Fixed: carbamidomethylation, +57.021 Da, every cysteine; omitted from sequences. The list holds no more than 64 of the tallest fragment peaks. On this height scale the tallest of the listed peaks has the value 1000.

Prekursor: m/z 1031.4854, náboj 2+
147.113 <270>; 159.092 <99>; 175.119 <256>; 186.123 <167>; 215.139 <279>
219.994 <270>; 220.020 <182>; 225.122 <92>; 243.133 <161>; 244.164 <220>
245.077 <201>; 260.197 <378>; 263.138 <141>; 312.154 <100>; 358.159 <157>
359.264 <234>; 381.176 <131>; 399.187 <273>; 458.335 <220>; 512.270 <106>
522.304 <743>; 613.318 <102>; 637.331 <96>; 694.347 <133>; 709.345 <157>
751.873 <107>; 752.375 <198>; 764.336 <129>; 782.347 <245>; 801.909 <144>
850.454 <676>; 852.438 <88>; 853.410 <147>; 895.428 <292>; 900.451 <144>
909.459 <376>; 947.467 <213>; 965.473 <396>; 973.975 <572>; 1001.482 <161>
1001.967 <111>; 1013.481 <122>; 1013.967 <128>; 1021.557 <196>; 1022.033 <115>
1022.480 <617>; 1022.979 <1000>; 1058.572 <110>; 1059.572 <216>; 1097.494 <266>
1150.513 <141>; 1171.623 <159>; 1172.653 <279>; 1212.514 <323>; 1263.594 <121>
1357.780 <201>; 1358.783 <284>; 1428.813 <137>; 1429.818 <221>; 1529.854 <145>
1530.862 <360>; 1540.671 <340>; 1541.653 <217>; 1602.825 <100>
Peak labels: 175.119 y1, 522.304 y4, 637.331 y5, 850.454 y7, 965.473 y8, 709.345 y12++, 909.459 y15++, 973.975 y16++, 245.077 b2, 358.159 b3, 782.347 b6, 895.428 b7, 1097.494 b9, 1212.514 b10, 1540.671 b13, 947.467 y8-H2O, 1150.513 y10-NH3, 1263.594 y11-NH3, 900.451 y15-H2O++, 764.336 b6-H2O, 1022.480 precursor-H2O++, 1022.979 precursor-NH3++, 215.139 int EI-CO, 225.122 int EI-H2O, 243.133 int EI, 159.092 immonium W
Candidates, best first:
1. DEIWTHISDDGRDFISR, firm
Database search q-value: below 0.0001 | Protein match: Protein Obscurin (Obsc, A8DYP0) | Position in protein: 3403-3419 | Protein's organism: Drosophila melanogaster | Stretches of unproven order: W4-T5, S8-D9, G11-R12, F14-S16

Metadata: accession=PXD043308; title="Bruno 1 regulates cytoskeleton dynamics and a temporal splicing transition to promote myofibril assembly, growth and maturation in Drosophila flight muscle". The sample originates from Drosophila melanogaster. The digestion used trypsin. Setup: Q Exactive HF, HCD.